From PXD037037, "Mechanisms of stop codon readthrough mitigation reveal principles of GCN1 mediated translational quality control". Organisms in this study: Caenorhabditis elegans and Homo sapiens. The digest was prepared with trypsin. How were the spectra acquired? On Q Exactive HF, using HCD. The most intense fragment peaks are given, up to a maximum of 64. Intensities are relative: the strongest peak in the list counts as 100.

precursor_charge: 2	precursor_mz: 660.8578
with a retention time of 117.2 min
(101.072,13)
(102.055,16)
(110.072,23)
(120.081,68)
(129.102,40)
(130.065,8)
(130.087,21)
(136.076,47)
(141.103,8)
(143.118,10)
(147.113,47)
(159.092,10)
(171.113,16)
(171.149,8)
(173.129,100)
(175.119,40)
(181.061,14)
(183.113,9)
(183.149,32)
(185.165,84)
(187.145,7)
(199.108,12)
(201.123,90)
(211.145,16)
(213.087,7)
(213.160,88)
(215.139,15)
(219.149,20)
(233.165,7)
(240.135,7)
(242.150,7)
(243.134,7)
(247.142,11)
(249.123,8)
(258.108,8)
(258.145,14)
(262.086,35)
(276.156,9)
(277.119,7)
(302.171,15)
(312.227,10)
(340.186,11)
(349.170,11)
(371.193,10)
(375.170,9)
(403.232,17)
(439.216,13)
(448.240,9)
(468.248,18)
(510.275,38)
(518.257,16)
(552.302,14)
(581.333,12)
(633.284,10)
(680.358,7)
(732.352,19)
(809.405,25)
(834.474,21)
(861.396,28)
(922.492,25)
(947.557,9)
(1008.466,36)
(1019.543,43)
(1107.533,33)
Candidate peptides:
1. SLTPLEQLYEK, probability 99%
PTMs: none
Error: +2.8 ppm
Cleavages seen: 9 of 10
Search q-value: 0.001
Source protein: Rab GDP dissociation inhibitor (gdi-1, Q2V4S2)
Species: Caenorhabditis elegans
Precursor neutral mass: 1319.701 Da
Explained peaks: a_2 173.129, b_2 201.123, imm(Y) 136.076, y_1 147.113, y_8 1019.543, y_1-H2O 129.102, y_8 2+ 510.275, y_6 809.405, y_7 922.492, y_1-NH3 130.087, int(PLEQ) 468.248, imm(E) 102.055, b_3 302.171, y_4 552.302, y_2-H2O 258.145, y_3 439.216, imm(Q) 101.072, int(PLEQL) 581.333, int(PLE) 340.186, int(LEQ) 371.193, b_2-H2O 183.113, y_2 276.156, y_5 680.358